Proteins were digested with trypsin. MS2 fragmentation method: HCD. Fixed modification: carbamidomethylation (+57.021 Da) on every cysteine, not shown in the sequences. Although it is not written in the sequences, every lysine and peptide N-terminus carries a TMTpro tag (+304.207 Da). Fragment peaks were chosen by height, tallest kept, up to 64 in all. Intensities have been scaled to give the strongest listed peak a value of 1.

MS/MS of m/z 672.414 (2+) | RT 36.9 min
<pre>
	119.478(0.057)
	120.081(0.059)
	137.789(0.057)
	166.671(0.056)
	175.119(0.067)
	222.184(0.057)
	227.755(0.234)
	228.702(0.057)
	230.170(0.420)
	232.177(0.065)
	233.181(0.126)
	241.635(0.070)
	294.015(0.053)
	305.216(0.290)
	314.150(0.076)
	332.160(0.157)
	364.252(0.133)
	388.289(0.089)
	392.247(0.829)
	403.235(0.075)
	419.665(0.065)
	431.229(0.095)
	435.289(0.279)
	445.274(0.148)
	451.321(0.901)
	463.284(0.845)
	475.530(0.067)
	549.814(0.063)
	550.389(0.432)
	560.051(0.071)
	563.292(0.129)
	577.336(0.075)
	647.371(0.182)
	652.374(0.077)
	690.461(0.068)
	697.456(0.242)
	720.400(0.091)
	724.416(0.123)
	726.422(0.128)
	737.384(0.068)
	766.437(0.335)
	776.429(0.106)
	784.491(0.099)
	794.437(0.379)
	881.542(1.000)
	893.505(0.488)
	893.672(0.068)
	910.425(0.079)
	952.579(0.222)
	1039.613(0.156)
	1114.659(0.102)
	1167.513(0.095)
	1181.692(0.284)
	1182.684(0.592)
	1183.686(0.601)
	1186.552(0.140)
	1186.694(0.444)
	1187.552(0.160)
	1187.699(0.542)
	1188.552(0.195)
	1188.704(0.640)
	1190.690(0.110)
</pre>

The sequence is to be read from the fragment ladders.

The precursor appears at m/z 672.414 with charge 2+; its neutral mass is 1342.813 Da.

We read the y series from the C-terminus, starting from water plus a proton (19.018):
y1 451.321: +432.303 = K(+304.21)
y2 550.389: +99.068 = V
y3 697.456: +147.067 = F
y4 784.491: +87.035 = S
y5 881.542: +97.051 = P
y6 952.579: +71.037 = A
Going from the last y ion to the whole peptide (MH+): 391.24 = S with the terminal +304.21

b ions: N-terminus first, starting mass one proton (1.007):
b1 392.247: +391.240 = S with the terminal +304.21
b2 463.284: +71.037 = A
b4 647.371: +184.087 = a mass that would fit P + S
b5 794.437: +147.066 = F
b6 893.505: +99.068 = V
How far from the last b ion to MH+ minus water? 432.31 = K(+304.21)

The match is SAPSFVK (calculated mass 1342.811 Da).

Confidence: firm, 99%
Matched peaks:
m/z 120.081: immonium F
m/z 305.216: tag ion
m/z 314.150: PSF-H2O internal
m/z 332.160: PSF internal
m/z 364.252: a1
m/z 392.247: b1
m/z 431.229: PSFV internal
m/z 435.289: a2
m/z 445.274: b2-H2O
m/z 451.321: y1
m/z 463.284: b2
m/z 550.389: y2
m/z 647.371: b4
m/z 697.456: y3
m/z 766.437: a5
m/z 776.429: b5-H2O
m/z 784.491: y4
m/z 794.437: b5
m/z 881.542: y5
m/z 893.505: b6
m/z 952.579: y6